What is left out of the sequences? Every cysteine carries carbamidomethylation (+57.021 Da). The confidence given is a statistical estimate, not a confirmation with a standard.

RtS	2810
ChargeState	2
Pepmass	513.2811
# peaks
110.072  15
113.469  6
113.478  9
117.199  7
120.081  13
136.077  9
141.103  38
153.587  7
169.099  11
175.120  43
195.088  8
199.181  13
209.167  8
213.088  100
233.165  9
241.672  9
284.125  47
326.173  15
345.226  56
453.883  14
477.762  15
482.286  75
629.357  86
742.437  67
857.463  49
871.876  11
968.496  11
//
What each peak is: 175.120: y_1, 345.226: y_3, 482.286: y_4, 629.357: y_5, 742.437: y_6, 857.463: y_7, 477.762: y_8 2+, 169.099: b_2, 284.125: b_3, 141.103: a_2, 195.088: int HG, 213.088: int PD, 326.173: int PDL, 110.072: immonium H, 120.081: immonium F
Candidates: {"APDLFHGLR": "near certain, 99%"}
Precursor mass error: +2.2 ppm; Explained intensity: 85%; Backbone bonds with an ion: 7 of 8; Protein match: Leucine-rich repeat transmembrane neuronal protein 1 (LRRTM1, Q86UE6); Location: 153-161; Protein's organism: Homo sapiens; Order not fixed by the main ion series: G7-L8

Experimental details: Species: Homo sapiens. Ions fragmented via HCD.